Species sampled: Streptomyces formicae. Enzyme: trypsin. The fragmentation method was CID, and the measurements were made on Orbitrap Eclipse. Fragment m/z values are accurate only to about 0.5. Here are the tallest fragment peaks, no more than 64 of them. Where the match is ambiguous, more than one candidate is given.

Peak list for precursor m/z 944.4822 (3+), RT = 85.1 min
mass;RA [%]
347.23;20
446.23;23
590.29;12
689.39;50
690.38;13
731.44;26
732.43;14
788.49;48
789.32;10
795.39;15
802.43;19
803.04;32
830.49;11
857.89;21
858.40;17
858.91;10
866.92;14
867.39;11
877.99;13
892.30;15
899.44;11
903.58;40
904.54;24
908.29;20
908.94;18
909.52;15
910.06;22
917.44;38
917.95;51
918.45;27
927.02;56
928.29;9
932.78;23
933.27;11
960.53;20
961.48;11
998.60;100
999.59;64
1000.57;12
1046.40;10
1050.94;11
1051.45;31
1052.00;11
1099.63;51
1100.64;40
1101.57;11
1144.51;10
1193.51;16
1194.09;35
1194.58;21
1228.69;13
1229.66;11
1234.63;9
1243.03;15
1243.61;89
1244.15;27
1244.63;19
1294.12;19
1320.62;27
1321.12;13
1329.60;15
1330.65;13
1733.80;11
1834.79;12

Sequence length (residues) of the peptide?
The peptide has 25 residues.

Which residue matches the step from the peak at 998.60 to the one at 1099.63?
Between the peaks lies a gap of 101.03, matching threonine (T), for which the residue mass is 101.05.

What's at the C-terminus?
R, that is, arginine.

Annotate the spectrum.
347.23 → y3
446.23 → y4
590.29 → b3
689.39 → b4
690.38 → b4 M+1
731.44 → y7
732.43 → y7 M+1
788.49 → b5
789.32 → b5 M+1
795.39 → y16^2
802.43 → b13^2
830.49 → y8
857.89 → b14-H2O^2
866.92 → b14^2
903.58 → b6
904.54 → b6 M+1
917.44 → b15^2
960.53 → b7
961.48 → b7 M+1
998.60 → y10
999.59 → y10 M+1
1051.45 → b18^2
1099.63 → y11
1100.64 → y11 M+1
1144.51 → b20^2
1194.09 → b21^2
1228.69 → y12
1229.66 → y12 M+1
1243.03 → b22^2
1294.12 → b23^2
1329.60 → y13 or b24^2

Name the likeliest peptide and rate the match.
[TMTpro]-DVAVVDGPWGSDTETPAVDAVVTAR
Assignment confidence: 99%
Other contenders: none in contention

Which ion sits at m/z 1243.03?
Assignment for m/z 1243.03: b22^2, i.e. the first 22 residues (DVAVVDGPWGSDTETPAVDAVV), charge 2+.

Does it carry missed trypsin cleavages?
Count: 0.

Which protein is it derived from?
Purine nucleoside phosphorylase (KY5_2061c, A0A291Q5T4), residues 71 to 95.

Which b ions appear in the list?
b3, b4, b5, b6, b7, b13, b14, b15, b18, b20, b21, b22 and b23.